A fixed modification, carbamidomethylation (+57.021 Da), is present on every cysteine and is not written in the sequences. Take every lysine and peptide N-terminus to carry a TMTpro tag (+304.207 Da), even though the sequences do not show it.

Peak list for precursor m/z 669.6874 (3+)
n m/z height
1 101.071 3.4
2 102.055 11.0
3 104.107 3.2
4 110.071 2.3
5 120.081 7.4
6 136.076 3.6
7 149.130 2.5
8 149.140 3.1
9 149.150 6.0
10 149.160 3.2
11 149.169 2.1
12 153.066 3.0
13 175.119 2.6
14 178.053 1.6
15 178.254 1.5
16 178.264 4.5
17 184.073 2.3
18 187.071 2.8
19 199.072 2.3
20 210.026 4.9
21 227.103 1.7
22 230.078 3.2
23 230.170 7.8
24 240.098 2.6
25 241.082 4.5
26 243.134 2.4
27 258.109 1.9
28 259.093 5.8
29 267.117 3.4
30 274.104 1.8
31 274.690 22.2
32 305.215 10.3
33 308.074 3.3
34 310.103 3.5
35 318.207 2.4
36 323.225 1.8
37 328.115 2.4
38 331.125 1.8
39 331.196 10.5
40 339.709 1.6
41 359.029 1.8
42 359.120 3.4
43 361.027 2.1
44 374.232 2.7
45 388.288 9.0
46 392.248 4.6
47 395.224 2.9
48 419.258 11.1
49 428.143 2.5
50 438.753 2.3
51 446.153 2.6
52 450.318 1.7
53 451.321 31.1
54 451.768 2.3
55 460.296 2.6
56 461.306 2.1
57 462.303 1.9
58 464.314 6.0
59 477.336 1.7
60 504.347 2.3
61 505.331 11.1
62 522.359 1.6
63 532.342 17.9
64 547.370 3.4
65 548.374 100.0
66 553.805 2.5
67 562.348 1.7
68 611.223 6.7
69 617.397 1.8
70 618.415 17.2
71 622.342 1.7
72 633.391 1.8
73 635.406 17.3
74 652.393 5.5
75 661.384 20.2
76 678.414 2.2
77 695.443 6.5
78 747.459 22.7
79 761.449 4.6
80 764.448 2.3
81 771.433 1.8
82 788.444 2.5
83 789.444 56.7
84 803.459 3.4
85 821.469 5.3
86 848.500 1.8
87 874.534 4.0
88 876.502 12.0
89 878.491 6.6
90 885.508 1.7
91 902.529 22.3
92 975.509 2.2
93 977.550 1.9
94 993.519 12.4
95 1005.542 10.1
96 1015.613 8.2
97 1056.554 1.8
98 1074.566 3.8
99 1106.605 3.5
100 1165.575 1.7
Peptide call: SILEEECM(ox)FPK
Match confidence: very strong
Chemical formula: C76[13C]14H145N15[15N]4O27S2
Calculated monoisotopic mass: 2006.0350 Da
Peptide ends: one end was not made by the enzyme
Residues the ladder does not order: none
Peak identities: 102.055: E immonium, 120.081: F immonium, 274.690: y2^2, 305.215: tag ion, 339.709: y3-NH3^2, 392.248: b1, 451.321: y1, 477.336: a2, 505.331: b2, 548.374: y2, 618.415: b3, 678.414: y3-NH3, 695.443: y3, 747.459: b4, 876.502: b5, 977.550: a6, 1005.542: b6, 1165.575: b7

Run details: Source organism: Mus musculus. The sample: material: heart. The protease here was trypsin. Spectra were acquired by HCD fragmentation; the instrument was Orbitrap Fusion Lumos.